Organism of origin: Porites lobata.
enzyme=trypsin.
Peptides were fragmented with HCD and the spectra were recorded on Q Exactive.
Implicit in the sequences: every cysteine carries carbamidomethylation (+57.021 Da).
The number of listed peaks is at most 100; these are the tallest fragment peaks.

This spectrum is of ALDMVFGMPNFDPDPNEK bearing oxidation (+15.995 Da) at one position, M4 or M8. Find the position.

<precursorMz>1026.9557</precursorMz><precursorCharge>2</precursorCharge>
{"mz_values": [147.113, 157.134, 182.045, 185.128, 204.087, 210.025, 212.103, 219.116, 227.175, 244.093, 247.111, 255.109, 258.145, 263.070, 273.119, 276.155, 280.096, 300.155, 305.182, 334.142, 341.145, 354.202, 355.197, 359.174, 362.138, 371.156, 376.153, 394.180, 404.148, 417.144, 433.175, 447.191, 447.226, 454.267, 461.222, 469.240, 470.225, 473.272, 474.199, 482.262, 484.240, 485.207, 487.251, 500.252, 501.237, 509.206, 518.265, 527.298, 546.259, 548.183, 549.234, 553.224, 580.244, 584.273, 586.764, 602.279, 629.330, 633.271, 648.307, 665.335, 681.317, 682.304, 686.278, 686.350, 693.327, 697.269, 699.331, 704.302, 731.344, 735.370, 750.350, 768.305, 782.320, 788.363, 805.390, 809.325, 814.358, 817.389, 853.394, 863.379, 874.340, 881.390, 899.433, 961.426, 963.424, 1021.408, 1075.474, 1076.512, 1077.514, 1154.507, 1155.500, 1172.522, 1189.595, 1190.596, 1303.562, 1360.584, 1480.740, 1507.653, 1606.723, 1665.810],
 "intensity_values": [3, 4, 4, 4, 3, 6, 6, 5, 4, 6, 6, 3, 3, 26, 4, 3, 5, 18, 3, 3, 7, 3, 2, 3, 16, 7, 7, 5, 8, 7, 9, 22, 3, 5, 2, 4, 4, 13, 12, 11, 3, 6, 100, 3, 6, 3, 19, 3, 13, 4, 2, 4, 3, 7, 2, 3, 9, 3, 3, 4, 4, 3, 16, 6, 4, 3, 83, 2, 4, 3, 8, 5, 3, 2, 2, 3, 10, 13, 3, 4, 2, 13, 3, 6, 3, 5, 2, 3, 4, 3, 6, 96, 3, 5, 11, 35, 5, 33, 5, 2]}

The ion evidence from b4 at 447.191, y12 at 1360.584 and y13 at 1507.653 matches a modified M4 and not a modification on M8. M4 bears the modification, and the peptide is ALDM(ox)VFGMPNFDPDPNEK.

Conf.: 99%
Labelled peaks:
y1	147.11
y2	276.16
y4	487.25
y5	602.28
y6	699.33
y7	814.36
y8	961.43
y9	1075.47
y10	1172.52
y10(2+)	586.76
y11	1303.56
y12	1360.58
y13	1507.65
y14	1606.72
b2	185.13
b3	300.16
b4	447.19
b5	546.26
b6	693.33
b7	750.35
b8	881.39
y2-18	258.15
y4-18	469.24
y4-17	470.23
y5-18	584.27
y6-18	681.32
y6-17	682.30
y10-18	1154.51
y10-17	1155.50
b5-64	482.26
b6-64	629.33
b7-64	686.35
b8-64	817.39
b8-18	863.38
a2	157.13
a5	518.27
a6	665.34
a8	853.39
internal PN	212.10
internal M(ox)V-28	219.12
internal NE	244.09
internal M(ox)V	247.11
internal DM(ox)	263.07
internal PNE	341.15
internal PNF	359.17
internal DM(ox)V	362.14
internal LDM(ox)	376.15
internal M(ox)VF	394.18
internal PNFD	474.20
internal DM(ox)VF	509.21
internal PDPNE	553.22
internal PNFDPD	686.28